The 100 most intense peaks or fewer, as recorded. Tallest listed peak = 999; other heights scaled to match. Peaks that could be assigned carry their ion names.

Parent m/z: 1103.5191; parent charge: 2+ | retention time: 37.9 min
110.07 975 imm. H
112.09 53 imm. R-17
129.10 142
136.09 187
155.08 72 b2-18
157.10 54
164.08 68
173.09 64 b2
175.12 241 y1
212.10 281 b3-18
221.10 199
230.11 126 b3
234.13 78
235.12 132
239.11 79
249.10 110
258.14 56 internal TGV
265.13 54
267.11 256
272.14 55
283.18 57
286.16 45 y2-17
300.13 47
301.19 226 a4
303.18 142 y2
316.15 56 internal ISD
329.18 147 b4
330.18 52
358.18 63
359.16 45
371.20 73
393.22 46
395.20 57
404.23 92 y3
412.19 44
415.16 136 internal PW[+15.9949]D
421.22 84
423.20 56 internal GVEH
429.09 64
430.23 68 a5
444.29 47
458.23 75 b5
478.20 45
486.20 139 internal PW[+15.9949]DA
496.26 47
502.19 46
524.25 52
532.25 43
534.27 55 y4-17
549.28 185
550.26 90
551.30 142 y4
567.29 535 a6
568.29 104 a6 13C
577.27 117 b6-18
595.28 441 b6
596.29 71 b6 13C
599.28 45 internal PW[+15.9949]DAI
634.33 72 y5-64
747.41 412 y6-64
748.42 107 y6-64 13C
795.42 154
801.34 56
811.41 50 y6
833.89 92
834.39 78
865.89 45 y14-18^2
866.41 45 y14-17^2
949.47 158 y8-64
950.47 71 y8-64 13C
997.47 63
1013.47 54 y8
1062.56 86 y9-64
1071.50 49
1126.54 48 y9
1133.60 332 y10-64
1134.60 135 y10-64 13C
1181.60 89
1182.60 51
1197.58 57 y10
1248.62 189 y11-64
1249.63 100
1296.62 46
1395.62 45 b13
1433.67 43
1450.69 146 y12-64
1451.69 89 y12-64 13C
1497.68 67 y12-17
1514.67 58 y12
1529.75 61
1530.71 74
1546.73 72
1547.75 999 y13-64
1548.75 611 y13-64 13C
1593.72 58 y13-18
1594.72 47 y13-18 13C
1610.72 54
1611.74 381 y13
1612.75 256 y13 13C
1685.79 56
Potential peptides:
  ATGVEHPW[+15.9949]DAISDLM[+15.9949]FTQR (70%)
Precursor neutral mass: 2205.024 Da

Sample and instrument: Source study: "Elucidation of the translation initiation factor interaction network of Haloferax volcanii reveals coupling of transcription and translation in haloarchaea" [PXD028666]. The sample under study is from Haloferax volcanii. Cleaved with trypsin. These are HCD spectra acquired on LTQ Orbitrap Velos.